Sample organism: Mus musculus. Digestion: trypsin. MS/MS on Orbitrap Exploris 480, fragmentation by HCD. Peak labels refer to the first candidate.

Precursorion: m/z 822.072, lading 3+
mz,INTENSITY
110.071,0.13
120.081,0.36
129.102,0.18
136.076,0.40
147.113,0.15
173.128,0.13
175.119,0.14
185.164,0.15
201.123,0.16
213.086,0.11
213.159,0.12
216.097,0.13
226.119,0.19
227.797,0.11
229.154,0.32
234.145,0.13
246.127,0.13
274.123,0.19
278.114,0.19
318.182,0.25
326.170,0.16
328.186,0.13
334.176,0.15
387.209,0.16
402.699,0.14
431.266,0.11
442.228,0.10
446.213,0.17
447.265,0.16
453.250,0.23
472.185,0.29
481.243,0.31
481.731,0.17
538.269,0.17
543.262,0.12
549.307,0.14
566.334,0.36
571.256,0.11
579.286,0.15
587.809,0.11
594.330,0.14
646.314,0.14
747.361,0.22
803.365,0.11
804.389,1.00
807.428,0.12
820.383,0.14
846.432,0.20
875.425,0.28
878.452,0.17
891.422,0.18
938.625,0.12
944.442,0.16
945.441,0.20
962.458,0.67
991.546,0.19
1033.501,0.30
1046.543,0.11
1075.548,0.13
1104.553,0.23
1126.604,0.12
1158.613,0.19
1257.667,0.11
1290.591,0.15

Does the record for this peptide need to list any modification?
The answer is no.

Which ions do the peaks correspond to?
804.389 = y7, 962.458 = b10, 136.076 = imm. Y, 1033.501 = y10, 472.185 = internal-PQMD, 875.425 = y8, 945.441 = b10-NH3, 278.114 = b2, 891.422 = b9, 129.102 = y1-H2O, 481.731 = y9^2, 944.442 = b10-H2O, 579.286 = y5, 147.113 = y1, 1290.591 = y13, 402.699 = y7^2, 820.383 = b8, 234.145 = y2, 1075.548 = b11, 328.186 = internal-LVD, 571.256 = internal-PQMDV, 803.365 = b8-NH3

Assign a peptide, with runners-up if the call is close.
* YNTAADALAALVDAAASAPQMDVSK	0.99

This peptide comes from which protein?
Nuclear receptor corepressor 1 (Ncor1, Q60974), residues 1830 to 1854.